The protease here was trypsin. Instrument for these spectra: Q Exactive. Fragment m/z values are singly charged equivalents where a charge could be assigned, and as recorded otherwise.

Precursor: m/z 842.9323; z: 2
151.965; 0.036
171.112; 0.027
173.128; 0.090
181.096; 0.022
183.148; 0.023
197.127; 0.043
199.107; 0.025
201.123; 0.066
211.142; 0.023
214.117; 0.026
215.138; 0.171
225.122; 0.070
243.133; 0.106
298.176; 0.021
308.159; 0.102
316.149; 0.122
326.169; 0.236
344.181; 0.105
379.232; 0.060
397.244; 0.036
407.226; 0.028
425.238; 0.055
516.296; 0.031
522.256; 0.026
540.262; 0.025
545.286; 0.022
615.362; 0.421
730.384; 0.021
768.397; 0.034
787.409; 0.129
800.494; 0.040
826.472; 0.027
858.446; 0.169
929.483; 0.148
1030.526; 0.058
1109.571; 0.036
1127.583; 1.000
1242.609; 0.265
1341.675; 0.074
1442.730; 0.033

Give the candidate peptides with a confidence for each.
ELTVDPTAAGDVRPIM, 99%

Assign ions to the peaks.
171.112: internal-PT-CO; 173.128: internal-TV-CO; 181.096: internal-PT-H2O; 183.148: internal-PI-CO; 199.107: internal-PT; 201.123: internal-TV; 211.142: internal-PI; 215.138: a2; 225.122: b2-H2O; 243.133: b2; 316.149: internal-TVD; 326.169: b3-H2O; 344.181: b3; 425.238: b4-H2O; 516.296: y4; 540.262: b5-H2O; 615.362: y5; 730.384: y6; 768.397: b15 2+; 787.409: y7; 858.446: y8; 929.483: y9; 1030.526: y10; 1109.571: y11-H2O; 1127.583: y11; 1242.609: y12; 1341.675: y13; 1442.730: y14

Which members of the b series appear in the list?
b2, b3 and b15.

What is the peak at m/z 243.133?
The signal at m/z 243.133 corresponds to b2, namely the first 2 residues (EL), charge 1+.

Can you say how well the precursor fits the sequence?
With a calculated m/z of 842.9324, the error comes to -0.1 ppm.

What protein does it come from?
Kinesin-like protein KIF2A (KIF2A, O00139), residues 552 to 567.